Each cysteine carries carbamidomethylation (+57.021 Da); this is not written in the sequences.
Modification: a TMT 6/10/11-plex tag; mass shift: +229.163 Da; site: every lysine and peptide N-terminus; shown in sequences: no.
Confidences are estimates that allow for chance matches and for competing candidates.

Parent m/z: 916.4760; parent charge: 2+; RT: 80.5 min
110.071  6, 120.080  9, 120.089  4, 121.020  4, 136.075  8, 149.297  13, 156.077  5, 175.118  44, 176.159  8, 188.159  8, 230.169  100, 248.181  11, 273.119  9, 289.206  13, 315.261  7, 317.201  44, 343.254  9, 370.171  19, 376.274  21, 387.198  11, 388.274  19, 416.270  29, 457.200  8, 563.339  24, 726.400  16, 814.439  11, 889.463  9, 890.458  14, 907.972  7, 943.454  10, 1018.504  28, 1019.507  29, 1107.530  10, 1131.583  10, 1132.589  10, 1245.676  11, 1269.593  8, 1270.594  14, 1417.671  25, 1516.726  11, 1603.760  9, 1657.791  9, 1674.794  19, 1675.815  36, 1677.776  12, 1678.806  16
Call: SVFYYEILNSPDR
Probability: 99%
Mods: only the fixed ones | Elemental formula: C82[13C]4H127N18[15N]O25 | Mass error: +1.1 ppm | Share of listed intensity explained: 59% | Backbone bonds with an ion: 9 of 12 | Observed mass: 1830.937 Da | Residues the ladder does not order: L8-S10, P11-D12
Peak annotations:
- y1, 175.118
- y3, 387.198
- y7, 814.439
- b1, 317.201
- b2, 416.270
- b3, 563.339
- b4, 726.400
- b5, 889.463
- b6, 1018.504
- b7, 1131.583
- y2-17, 273.119
- y3-17, 370.171
- y4-17, 457.200
- a1, 289.206
- a2, 388.274
- Imm-F, 120.080
- Imm-Y, 136.075
- intact tag, 230.169
- b6+i, 1019.507
- b7+i, 1132.589

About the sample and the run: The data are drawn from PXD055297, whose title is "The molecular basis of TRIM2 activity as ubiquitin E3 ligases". Species listed for the study: Homo sapiens and Mus musculus. The sample: method: TMT isobaric labelling, high pH reversed-phase fractionation, nanoLC-MS/MS DDA; fraction: fraction 3. The digesting enzyme was trypsin. MS/MS fragmentation: HCD.